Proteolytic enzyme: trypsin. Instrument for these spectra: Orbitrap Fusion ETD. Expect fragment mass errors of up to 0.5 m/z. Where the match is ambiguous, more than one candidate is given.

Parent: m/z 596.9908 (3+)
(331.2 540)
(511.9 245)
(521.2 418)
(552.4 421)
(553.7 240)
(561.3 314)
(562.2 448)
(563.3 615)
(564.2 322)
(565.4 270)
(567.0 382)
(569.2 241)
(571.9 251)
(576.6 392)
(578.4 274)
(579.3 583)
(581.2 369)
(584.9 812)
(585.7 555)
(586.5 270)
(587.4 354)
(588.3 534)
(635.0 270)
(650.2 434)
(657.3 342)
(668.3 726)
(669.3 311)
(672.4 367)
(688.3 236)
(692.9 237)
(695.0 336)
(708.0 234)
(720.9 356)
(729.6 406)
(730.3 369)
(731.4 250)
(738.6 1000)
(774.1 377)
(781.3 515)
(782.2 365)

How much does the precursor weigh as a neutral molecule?
The value is 1787.951 Da, the product of (m/z − 1.00728) and 3.

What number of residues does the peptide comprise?
17 residues long.

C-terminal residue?
That is lysine (K).

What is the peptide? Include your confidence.
ELAPAVSVLQLFCSSPK
Match confidence: near certain, 99%

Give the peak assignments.
ion	m/z
y3	331.2
y9++	511.9
y5	521.2
y10++ or b11++	561.3
b6	581.2
b12++	635.0
y6 or b7	668.3
b14++	730.3
y14++	738.6
y15++	774.1
y7	781.3

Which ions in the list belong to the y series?
y3, y5, y7, y9, y14 and y15.

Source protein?
Coatomer subunit gamma-2 (Copg2, Q9QXK3), residues 284 to 300; it is shared, with other genes numbering 1.